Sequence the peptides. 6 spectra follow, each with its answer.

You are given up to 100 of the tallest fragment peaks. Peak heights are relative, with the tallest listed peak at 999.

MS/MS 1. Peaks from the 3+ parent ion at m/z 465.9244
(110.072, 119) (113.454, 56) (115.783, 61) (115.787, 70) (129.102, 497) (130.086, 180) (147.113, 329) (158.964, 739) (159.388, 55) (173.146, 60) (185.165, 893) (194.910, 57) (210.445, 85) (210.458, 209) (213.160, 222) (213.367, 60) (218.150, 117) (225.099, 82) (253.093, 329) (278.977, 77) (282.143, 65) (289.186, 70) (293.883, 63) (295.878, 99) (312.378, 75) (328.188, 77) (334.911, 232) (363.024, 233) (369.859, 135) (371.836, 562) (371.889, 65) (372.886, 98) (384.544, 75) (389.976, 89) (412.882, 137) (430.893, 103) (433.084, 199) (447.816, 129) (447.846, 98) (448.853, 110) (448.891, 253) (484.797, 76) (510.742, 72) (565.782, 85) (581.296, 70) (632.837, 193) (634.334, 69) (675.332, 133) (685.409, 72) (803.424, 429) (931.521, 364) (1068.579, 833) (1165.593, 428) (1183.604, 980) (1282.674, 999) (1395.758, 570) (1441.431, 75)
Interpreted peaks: 147.113: y1 +K, 218.150: y2 +A, 289.186: y3 +A, 675.332: y6 +EEQ, 803.424: y7 +K, 931.521: y8 +K, 1068.579: y9 +H, 1183.604: y10 +D, 1282.674: y11 +V, 213.160: b2 +LV, 328.188: b3 +D, 129.102: y1-H2O, 130.086: y1-NH3, 1165.593: y10-H2O, 632.837: y11-H2O++, 581.296: b10-NH3++, 185.165: a2, 1395.758: parent, 225.099: int DH-CO, 253.093: int DH, 110.072: imm. H
Ranking:
1. LVDHKKEEQAAK (0.99)
Molecular formula: C60H102N18O20; Precursor mass error: -0.3 ppm; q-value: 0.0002

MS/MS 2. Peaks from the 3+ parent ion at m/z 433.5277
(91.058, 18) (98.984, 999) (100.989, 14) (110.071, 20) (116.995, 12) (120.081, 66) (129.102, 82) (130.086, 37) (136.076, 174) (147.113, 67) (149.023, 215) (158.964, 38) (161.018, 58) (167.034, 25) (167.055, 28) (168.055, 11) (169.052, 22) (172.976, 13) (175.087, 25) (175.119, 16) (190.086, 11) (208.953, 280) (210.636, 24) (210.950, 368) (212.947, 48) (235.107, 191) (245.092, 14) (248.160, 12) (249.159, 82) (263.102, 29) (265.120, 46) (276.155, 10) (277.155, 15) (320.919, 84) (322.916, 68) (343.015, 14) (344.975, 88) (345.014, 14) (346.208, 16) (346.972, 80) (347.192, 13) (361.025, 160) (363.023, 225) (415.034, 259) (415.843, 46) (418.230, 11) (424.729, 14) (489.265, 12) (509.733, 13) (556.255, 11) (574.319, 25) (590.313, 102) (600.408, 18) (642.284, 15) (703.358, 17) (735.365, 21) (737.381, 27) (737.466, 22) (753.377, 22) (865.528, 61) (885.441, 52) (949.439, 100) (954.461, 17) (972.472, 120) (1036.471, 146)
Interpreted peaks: 147.113: y1 +K, 248.160: y2 +T, 949.439: y8, 1036.471: y9 +S, 263.102: b2 +DF, 129.102: y1-H2O, 130.086: y1-NH3, 885.441: y8-CH4SO, 972.472: y9-CH4SO, 509.733: y9-H2O++, 245.092: b2-H2O, 235.107: a2, 120.081: imm. F
Ranking:
1. DFSPARDDM(+15.99)TK (0.90)
Molecular formula: C53H83N15O21S; Precursor mass error: +0.3 ppm; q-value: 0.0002

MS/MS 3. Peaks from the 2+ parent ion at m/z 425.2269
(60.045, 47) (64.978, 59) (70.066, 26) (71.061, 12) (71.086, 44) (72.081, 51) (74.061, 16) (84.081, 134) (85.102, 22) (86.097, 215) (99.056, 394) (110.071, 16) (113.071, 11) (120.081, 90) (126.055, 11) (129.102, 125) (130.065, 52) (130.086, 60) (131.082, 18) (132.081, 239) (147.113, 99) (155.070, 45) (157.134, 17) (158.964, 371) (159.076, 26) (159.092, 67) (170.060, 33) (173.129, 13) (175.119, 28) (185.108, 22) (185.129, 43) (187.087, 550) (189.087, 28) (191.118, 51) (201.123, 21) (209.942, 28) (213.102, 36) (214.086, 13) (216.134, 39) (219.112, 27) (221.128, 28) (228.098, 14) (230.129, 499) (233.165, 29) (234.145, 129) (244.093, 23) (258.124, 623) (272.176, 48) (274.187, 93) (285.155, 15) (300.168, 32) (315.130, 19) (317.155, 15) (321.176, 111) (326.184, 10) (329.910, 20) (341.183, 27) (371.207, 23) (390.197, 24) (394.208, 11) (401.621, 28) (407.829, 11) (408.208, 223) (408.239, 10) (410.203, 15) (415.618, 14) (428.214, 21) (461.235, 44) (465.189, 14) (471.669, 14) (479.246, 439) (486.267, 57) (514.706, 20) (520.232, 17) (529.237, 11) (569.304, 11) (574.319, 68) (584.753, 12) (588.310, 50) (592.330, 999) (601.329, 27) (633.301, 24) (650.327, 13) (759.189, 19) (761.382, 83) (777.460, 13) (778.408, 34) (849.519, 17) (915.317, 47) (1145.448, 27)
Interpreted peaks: 147.113: y1 +K, 234.145: y2 +S, 321.176: y3 +S, 408.208: y4 +S, 479.246: y5 +A, 592.330: y6 +L, 778.408: y7 +W, 258.124: b2 +AW, 371.207: b3 +L, 129.102: y1-H2O, 130.086: y1-NH3, 216.134: y2-H2O, 390.197: y4-H2O, 461.235: y5-H2O, 574.319: y6-H2O, 761.382: y7-NH3, 230.129: a2, 131.082: int AS-CO, 157.134: int LA-CO, 159.076: int AS, 185.129: int LA, 272.176: int WL-CO, 300.168: int WL, 60.045: imm. S, 84.081: imm. K-NH3, 86.097: imm. L/I, 159.092: imm. W
Ranking:
1. AWLASSSK (0.99)
Molecular formula: C38H60N10O12; Precursor mass error: +0.0 ppm; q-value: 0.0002

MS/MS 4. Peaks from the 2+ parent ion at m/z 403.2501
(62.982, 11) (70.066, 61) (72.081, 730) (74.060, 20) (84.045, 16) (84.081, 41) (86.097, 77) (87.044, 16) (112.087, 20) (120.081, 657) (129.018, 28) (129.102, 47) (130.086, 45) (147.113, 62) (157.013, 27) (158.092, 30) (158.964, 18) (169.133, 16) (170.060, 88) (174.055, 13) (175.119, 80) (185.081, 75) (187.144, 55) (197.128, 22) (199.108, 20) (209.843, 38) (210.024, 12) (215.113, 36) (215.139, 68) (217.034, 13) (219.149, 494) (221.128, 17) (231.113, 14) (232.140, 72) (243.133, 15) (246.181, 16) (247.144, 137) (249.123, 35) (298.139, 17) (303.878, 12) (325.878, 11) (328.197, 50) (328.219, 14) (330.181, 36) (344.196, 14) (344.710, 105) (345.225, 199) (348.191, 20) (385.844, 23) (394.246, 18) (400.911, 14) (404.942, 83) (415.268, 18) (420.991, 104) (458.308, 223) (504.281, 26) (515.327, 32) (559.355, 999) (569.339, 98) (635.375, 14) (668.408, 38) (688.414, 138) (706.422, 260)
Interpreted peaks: 175.119: y1 +R, 232.140: y2 +G, 345.225: y3 +L, 458.308: y4 +L, 559.355: y5 +T, 706.422: y6 +F, 247.144: b2 +VF, 348.191: b3 +T, 158.092: y1-NH3, 215.113: y2-NH3, 328.197: y3-NH3, 688.414: y6-H2O, 344.710: y6-H2O++, 330.181: b3-H2O, 219.149: a2, 394.246: parent-H2O++, 187.144: int TL-CO, 197.128: int TL-H2O, 215.139: int TL, 221.128: int FT-CO, 231.113: int FT-H2O, 249.123: int FT, 72.081: imm. V, 74.060: imm. T, 86.097: imm. L/I, 112.087: imm. R-NH3, 120.081: imm. F
Ranking:
1. VFTLLGR (0.99)
Molecular formula: C38H64N10O9; Precursor mass error: -0.2 ppm; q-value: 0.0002

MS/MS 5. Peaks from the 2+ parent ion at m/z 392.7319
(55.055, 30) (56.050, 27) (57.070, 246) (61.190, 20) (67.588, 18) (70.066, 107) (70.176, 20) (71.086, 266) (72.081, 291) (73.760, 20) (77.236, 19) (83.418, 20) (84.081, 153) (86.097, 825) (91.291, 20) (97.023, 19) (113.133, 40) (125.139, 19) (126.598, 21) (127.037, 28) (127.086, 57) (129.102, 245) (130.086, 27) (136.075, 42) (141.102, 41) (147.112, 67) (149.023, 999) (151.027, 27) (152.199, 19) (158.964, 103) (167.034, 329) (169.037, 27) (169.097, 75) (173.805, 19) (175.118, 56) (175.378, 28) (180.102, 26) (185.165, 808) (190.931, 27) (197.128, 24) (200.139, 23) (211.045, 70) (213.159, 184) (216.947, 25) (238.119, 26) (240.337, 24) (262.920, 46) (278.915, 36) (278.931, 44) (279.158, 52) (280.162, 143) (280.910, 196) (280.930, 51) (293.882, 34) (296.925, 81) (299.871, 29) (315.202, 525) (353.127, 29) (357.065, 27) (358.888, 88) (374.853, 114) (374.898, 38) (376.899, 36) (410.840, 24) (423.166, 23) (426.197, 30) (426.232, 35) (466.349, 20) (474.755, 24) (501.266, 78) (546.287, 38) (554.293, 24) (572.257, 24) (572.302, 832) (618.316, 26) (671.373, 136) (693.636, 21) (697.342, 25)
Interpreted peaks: 147.112: y1 +K, 315.202: y3 +PA, 501.266: y5 +GE, 572.302: y6 +A, 671.373: y7 +V, 213.159: b2 +LV, 129.102: y1-H2O, 130.086: y1-NH3, 200.139: y2-H2O, 426.232: y4-H2O, 554.293: y6-H2O, 185.165: a2, 141.102: int PA-CO, 169.097: int PA, 70.066: imm. P, 72.081: imm. V, 84.081: imm. K-NH3, 86.097: imm. L/I
Ranking:
1. LVAGEPAK (0.98)
Molecular formula: C35H61N9O11; Precursor mass error: +0.2 ppm; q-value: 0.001

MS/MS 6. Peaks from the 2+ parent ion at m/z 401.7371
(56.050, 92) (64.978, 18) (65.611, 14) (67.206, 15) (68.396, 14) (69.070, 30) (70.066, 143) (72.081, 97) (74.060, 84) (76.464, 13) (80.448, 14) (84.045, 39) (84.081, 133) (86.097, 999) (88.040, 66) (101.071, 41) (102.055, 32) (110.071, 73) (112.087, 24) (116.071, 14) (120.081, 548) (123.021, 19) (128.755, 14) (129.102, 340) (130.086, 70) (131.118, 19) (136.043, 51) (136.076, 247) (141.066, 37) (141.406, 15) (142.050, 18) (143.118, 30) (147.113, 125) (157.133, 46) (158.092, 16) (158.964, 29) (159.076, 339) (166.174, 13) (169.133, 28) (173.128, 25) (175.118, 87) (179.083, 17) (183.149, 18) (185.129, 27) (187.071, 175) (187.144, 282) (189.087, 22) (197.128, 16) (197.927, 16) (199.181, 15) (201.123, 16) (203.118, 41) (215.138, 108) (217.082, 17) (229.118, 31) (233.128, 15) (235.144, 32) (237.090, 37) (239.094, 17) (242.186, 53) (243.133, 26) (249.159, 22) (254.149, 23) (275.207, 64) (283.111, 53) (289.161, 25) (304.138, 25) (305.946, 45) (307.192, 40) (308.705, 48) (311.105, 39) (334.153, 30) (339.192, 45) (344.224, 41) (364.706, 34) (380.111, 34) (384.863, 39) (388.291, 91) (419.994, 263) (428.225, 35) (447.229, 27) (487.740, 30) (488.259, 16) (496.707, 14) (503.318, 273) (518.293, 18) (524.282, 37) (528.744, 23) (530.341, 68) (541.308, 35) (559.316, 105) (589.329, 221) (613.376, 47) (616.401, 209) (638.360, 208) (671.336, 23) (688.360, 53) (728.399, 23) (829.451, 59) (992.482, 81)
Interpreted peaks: 147.113: y1 +K, 275.207: y2 +K, 388.291: y3 +L, 503.318: y4 +D, 616.401: y5 +I, 308.705: y5++, 344.224: y6++ +A, 187.071: b2 +DA, 129.102: y1-H2O, 130.086: y1-NH3, 88.040: a1, 159.076: a2, 84.081: imm. K-NH3, 86.097: imm. L/I
Ranking:
1. DAIDLKK (0.99)
Molecular formula: C35H63N9O12; Precursor mass error: +0.0 ppm; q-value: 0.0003

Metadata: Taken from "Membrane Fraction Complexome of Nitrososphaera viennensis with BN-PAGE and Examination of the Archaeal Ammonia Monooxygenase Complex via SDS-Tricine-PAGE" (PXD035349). Biological source: Nitrososphaera viennensis EN76. Membrane fractions were isolated by ultracentrifugation, solubilised with DDM and separated by 3-12% BN-PAGE or 15% SDS-Tricine-PAGE. Gel bands were reduced, alkylated and digested with trypsin, chymotrypsin or GluC, then desalted on C18 StageTips. Analysis by nanoLC-MS/MS on a Q Exactive HF-X with HCD. The digest was prepared with trypsin. Fragment peaks have been charge-reduced to 1+ wherever their charge could be determined.